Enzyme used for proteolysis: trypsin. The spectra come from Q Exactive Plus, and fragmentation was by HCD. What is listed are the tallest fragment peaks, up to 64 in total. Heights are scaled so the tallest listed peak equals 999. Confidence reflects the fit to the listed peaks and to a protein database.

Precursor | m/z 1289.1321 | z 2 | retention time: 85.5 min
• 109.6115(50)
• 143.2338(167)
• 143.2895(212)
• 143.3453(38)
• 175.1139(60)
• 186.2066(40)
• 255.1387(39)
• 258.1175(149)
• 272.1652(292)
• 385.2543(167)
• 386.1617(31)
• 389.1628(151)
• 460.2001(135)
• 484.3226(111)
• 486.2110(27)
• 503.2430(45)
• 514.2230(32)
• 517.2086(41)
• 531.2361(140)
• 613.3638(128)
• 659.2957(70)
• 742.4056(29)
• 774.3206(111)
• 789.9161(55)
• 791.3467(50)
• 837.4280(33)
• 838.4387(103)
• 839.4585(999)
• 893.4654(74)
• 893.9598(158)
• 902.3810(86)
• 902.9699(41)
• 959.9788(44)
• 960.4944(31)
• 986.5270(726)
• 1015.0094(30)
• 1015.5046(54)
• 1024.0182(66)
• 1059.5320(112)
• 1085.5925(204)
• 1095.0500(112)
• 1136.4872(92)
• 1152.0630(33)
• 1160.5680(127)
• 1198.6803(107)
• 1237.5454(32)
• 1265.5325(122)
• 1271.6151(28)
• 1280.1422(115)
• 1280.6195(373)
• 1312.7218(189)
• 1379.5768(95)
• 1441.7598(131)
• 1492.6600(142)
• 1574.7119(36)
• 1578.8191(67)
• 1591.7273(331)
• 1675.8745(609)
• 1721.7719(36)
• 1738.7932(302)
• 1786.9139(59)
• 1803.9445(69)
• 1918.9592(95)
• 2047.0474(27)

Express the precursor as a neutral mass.
Multiplying (m/z − 1.00728) by 2 gives a neutral mass of 2576.250 Da.

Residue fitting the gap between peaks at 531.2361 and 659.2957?
The spacing of 128.0596 matches glutamine (Q), whose residue mass is 128.0586.

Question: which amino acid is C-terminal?
Arginine, written R.

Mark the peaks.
{"385.2543": "y(3)", "484.3226": "y(4)", "613.3638": "y(5)", "742.4056": "y(6)", "839.4585": "y(7)", "986.5270": "y(8)", "1085.5925": "y(9)", "1198.6803": "y(10)", "1312.7218": "y(11)", "1441.7598": "y(12)", "1578.8191": "y(13)", "789.9161": "y(13) 2+", "1675.8745": "y(14)", "838.4387": "y(14) 2+", "1803.9445": "y(15)", "1918.9592": "y(16)", "959.9788": "y(16) 2+", "1024.0182": "y(17) 2+", "1059.5320": "y(18) 2+", "1095.0500": "y(19) 2+", "1160.5680": "y(20) 2+", "389.1628": "b(3)", "460.2001": "b(4)", "531.2361": "b(5)", "659.2957": "b(6)", "774.3206": "b(7)", "902.3810": "b(8)", "1136.4872": "b(10)", "1265.5325": "b(11)", "1379.5768": "b(12)", "1492.6600": "b(13)", "1591.7273": "b(14)", "1738.7932": "b(15)", "1786.9139": "y(15)-NH3", "893.4654": "y(15)-H2O 2+", "893.9598": "y(15)-NH3 2+", "1015.0094": "y(17)-H2O 2+", "1015.5046": "y(17)-NH3 2+", "1152.0630": "y(20)-NH3 2+", "1574.7119": "b(14)-NH3", "1721.7719": "b(15)-NH3", "503.2430": "a(5)", "1237.5454": "a(11)", "1280.6195": "precursor-NH3 2+"}

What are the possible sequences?
AWMAAQDQPHENLVFPEEVLPR
Reliability: very high, 99%
Close rivals: none close

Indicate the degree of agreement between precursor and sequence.
The error is +0.6 ppm, given a calculated m/z of 1289.1314.